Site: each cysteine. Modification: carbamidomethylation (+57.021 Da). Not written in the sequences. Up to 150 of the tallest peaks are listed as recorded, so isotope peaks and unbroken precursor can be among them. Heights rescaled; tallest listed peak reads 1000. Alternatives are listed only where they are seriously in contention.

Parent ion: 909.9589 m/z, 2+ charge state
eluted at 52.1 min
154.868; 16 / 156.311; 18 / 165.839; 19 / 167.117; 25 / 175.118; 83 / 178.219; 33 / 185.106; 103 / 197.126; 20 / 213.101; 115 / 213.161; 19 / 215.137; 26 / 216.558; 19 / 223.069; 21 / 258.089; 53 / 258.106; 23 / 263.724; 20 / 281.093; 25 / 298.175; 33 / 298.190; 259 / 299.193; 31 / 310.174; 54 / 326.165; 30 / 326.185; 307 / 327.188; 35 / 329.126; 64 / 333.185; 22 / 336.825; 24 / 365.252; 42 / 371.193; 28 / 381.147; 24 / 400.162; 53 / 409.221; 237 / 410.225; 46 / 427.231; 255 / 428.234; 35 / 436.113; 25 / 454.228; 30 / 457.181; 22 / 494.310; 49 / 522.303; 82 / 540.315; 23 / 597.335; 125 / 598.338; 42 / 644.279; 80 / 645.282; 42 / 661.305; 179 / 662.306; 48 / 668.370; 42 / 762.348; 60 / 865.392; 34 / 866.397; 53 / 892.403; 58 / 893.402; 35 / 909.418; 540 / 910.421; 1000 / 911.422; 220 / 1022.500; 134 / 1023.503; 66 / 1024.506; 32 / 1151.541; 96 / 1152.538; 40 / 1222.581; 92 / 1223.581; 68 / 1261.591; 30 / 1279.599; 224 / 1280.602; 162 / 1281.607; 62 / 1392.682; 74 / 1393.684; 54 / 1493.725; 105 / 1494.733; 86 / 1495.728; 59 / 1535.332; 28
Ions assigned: 175.118: y1, 333.185: y3, 661.305: y6, 762.348: y7, 1022.500: y9, 1151.541: y10, 1222.581: y11, 1279.599: y12, 1392.682: y13, 1493.725: y14, 326.185: b2, 427.231: b3, 540.315: b4, 597.335: b5, 668.370: b6, 644.279: y6-NH3, 1261.591: y12-H2O, 409.221: b3-H2O, 522.303: b4-H2O, 298.190: a2, 197.126: internal TI-H2O, 215.137: internal TI, 258.089: internal PC, 258.106: internal GAE, 329.126: internal PCA, 371.193: internal IGAE, 400.162: internal PCAA, 299.193: a2 13C, 327.188: b2 13C, 410.225: b3-H2O 13C, 428.234: b3 13C, 598.338: b5 13C, 645.282: y6-NH3 13C, 662.306: y6 13C, 1023.503: y9 13C, 1024.506: y9 13C2, 1152.538: y10 13C, 1223.581: y11 13C, 1280.602: y12 13C, 1281.607: y12 13C2, 1393.684: y13 13C, 1494.733: y14 13C, 1495.728: y14 13C2
ID: [Delta:H(2)C(2)]-IWTIGAEIFTPCAASR (90%)
Modifications: an acetaldehyde adduct on the N-terminus; Precursor error: -5.6 ppm; Intensity explained: 57%; Bond coverage: 10 of 15; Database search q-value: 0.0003; Protein's organism: Flavobacterium johnsoniae

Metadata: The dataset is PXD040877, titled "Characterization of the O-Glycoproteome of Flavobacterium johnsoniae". Organism: Flavobacterium johnsoniae UW101. Sample details: strain: UW101; material: soluble fraction; extract: SDS-PAGE gel bands, trypsin digest. enzyme=trypsin. Tandem mass spectra were obtained on Orbitrap Fusion Lumos.